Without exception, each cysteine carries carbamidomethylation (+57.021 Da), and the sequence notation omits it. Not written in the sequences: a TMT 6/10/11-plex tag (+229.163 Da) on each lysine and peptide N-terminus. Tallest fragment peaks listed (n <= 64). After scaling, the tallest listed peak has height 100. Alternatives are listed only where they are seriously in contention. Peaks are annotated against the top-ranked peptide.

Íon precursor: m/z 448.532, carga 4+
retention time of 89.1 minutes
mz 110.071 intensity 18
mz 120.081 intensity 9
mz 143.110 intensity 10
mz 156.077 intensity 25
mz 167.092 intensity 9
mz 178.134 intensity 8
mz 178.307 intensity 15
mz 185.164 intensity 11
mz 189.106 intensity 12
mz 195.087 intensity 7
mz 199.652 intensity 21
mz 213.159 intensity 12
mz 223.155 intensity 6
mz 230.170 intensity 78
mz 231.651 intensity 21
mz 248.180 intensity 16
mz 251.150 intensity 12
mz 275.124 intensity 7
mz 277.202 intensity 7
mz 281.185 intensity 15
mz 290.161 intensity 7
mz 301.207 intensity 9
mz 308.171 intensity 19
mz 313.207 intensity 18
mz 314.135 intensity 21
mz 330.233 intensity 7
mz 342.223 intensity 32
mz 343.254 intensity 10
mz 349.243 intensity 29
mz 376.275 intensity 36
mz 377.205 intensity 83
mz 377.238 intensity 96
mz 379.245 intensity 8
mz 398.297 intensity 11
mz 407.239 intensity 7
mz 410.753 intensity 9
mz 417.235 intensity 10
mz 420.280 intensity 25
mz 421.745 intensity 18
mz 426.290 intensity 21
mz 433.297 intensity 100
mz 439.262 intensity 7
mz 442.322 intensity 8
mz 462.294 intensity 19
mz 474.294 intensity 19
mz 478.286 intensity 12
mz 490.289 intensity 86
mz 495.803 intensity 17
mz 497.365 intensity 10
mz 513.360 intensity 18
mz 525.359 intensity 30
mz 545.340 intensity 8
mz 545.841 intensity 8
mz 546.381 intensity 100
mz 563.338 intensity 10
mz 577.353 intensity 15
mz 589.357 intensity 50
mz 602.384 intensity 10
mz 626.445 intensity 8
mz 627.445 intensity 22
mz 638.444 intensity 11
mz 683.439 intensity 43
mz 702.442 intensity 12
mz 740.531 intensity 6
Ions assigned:
376.275,y1 +K
433.297,y2 +G
546.381,y3 +L
683.439,y4 +H
342.223,y4++
410.753,y5++ +H
439.262,y6++ +G
495.803,y7++ +L
545.340,y8++ +V
377.205,b1 +M(ox)
490.289,b2 +I
589.357,b3 +V
702.442,b4 +I
426.290,b2-CH4SO
525.359,b3-CH4SO
638.444,b4-CH4SO
462.294,a2
167.092,internal-GH-CO
185.164,internal-IV-CO
195.087,internal-GH
213.159,internal-IV
223.155,internal-HL-CO
251.150,internal-HL
275.124,internal-HH
308.171,internal-LGH
407.239,internal-VLGH
110.071,imm H
230.170,tag ion
545.841,y8++ iso1
Top hit: M(ox)IVIVLGHHLGK (prob. 0.99)
Modified residues: oxidation on M1 | Elemental formula: C77[13C]8H145N19[15N]2O18S | Monoisotopic mass: 1790.1006 Da | Explained intensity: 60% | Bond coverage: 11 of 11 | Measured neutral mass: 1790.099 Da | Peptide ends: one end was not made by the enzyme

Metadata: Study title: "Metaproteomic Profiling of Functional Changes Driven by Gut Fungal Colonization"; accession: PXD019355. The sample originates from Mus musculus. Sample details: material: jejunal tissue. Peptides were generated by digestion with trypsin. The mass spectrometer used was Orbitrap Fusion Lumos, with HCD as the fragmentation method.